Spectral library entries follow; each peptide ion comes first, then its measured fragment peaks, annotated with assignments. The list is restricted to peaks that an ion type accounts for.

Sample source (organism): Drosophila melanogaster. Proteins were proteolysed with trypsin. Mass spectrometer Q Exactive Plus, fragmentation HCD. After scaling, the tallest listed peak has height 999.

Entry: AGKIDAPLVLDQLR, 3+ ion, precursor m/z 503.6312
120.081	216	b3-18^2
158.092	27	y1-17
175.119	142	y1
183.149	40	internal-PL-28
185.165	91	internal-LV-28
201.123	48	internal-ID-28
211.145	52	internal-PL
213.160	34	internal-LV
229.119	47	internal-ID
244.093	29	internal-DQ
271.177	28	y2-17
288.204	61	y2
318.181	46	b7-18^2
322.690	70	y5^2
327.184	221	b7^2
352.234	22	b4-18
357.176	34	internal-LDQ
399.235	43	y3-17
416.262	303	y3
467.260	28	b5-18
485.272	54	b5
528.314	29	a6
531.289	622	y4
538.297	39	b6-18
556.309	516	b6
627.345	26	y5-17
644.373	999	y5
653.363	77	b7
738.453	73	a8
743.441	456	y6
748.433	26	b8-18
766.446	491	b8
837.516	24	a9
856.523	85	y7
865.514	150	b9
Estimated probability: 99%

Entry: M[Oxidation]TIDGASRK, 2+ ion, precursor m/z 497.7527
74.061	49	Imm-T
84.081	286	Imm-K-17
86.097	420	Imm-L/I
120.048	47	a1
129.066	87	internal-GA
129.102	203	y1-18
130.086	56	y1-17
147.113	87	y1
185.092	119	b2-64
221.095	262	a2
231.080	133	b2-18
249.090	716	b2
303.214	53	y2
344.164	118	b3-18
362.175	243	b3
373.712	154	y7^2
390.246	98	y3
415.231	268	y8-18^2
461.284	46	y4
465.754	801	precursor-64^2
477.199	121	b4
488.748	482	precursor-18^2
518.305	621	y5
615.321	64	y6-18
633.332	999	y6
728.406	51	y7-18
746.416	565	y7
847.464	141	y8
Estimated probability: 99%

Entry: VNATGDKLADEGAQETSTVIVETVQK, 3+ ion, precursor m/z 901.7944
200.103	51	internal-AQ
214.119	290	b2
257.162	75	a3
258.109	184	internal-QE
258.145	126	y2-17
275.171	162	y2
285.156	149	b3
341.145	62	internal-QET-18
359.156	90	internal-QET
374.240	103	y3
386.204	76	b4
414.235	83	internal-GDKL
475.288	275	y4
586.285	64	b12^2
586.322	76	y5-18
604.331	361	y5
621.802	99	b13^2
685.831	160	b14^2
703.399	517	y6
722.388	85	y13-18^2
741.346	50	b15-18^2
741.843	67	b15-17^2
750.353	328	b15^2
791.872	106	b16-18^2
799.430	127	b8
800.876	155	b16^2
816.483	999	y7
835.385	97	b17-18^2
870.468	160	b9
885.909	136	b18-18^2
895.789	66	precursor-18^3
915.551	427	y8
935.445	101	b19-18^2
985.496	158	b10
1016.599	415	y9
1103.631	476	y10
1114.537	175	b11
1159.592	54	y22^2
1171.561	100	b12
1204.679	465	y11
1210.113	62	y23^2
1224.588	62	b13-18
1225.577	67	b13-17
1242.596	331	b13
1245.629	75	y24^2
1333.721	315	y12
1370.656	129	b14
1461.779	63	y13
1499.699	75	b15
Estimated probability: 99%

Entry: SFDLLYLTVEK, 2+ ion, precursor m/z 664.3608
102.055	166	Imm-E
120.081	999	Imm-F
129.102	507	y1-18
130.087	128	y1-17
136.076	380	Imm-Y
147.113	258	y1
207.113	553	a2
235.108	169	b2
276.156	70	y2
350.135	328	b3
589.356	78	y5
752.421	220	y6
865.503	108	y7
1093.611	169	y9
Estimated probability: 99%

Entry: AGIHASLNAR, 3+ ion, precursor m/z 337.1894
86.097	999	Imm-L/I
87.056	96	Imm-N
101.071	104	a2
110.072	460	Imm-H
112.087	48	Imm-R-17
129.066	128	b2
143.118	136	internal-GI-28
158.092	44	y1-17
171.113	48	internal-GI
175.119	256	y1
209.103	131	internal-HA
246.156	209	y2
251.150	93	internal-IH
308.171	184	internal-GIH
343.172	48	y3-17
351.214	53	a4
360.199	439	y3
375.705	59	y7-18^2
376.195	83	y7-17^2
379.208	79	b4
384.709	831	y7^2
441.251	64	y8^2
460.757	41	y9-18^2
461.249	67	y9-17^2
469.762	298	y9^2
473.283	90	y4
537.278	106	b6
560.315	273	y5
631.352	394	y6
768.410	53	y7
Estimated probability: 99%

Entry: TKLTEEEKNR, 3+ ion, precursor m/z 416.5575
102.055	131	Imm-E
112.087	98	Imm-R-17
175.119	424	y1
230.150	153	b2
264.648	132	y4-18^2
289.162	104	y2
382.876	149	y9^3
402.695	106	y6^2
410.554	135	precursor-18^3
453.220	468	y7^2
500.757	183	y8-18^2
509.762	999	y8^2
546.299	97	y4
573.809	146	y9^2
675.343	125	y5
804.385	175	y6
Estimated probability: 99%